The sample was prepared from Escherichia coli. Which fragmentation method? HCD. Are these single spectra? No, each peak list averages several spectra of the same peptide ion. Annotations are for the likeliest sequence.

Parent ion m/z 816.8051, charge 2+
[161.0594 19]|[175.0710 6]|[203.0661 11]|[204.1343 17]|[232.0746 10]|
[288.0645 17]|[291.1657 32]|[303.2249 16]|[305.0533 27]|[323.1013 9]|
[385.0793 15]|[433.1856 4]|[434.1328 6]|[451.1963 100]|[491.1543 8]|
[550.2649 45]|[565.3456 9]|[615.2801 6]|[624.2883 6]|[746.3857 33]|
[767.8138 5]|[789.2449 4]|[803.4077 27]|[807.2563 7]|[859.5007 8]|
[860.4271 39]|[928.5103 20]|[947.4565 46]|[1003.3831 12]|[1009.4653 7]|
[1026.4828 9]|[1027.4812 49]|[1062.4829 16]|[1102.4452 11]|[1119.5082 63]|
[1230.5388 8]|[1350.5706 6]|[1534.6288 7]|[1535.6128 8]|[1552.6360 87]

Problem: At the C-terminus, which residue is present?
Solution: The residue is lysine (K).

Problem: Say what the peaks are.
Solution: 204.1343 y2+; 291.1657 y3+; 451.1963 y4+; 550.2649 y5+; 746.3857 y7+; 803.4077 y8+; 860.4271 y9+; 947.4565 y10+; 1062.4829 y11+; 1119.5082 y12+; 624.2883 y13++; 1350.5706 y14+; 433.1856 y4-H2O+; 1230.5388 y13-NH3+; 615.2801 y13-H2O++; 288.0645 b3-H3PO4+; 789.2449 b9-H3PO4+; 767.8138 precursor-H3PO4++; 175.0710 int DS-CO; 203.0661 int DS; 232.0746 int CQ

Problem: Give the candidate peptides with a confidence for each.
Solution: DS[+79.9663]CQGDSGGPVVC[+57.0215]SGK - 0.99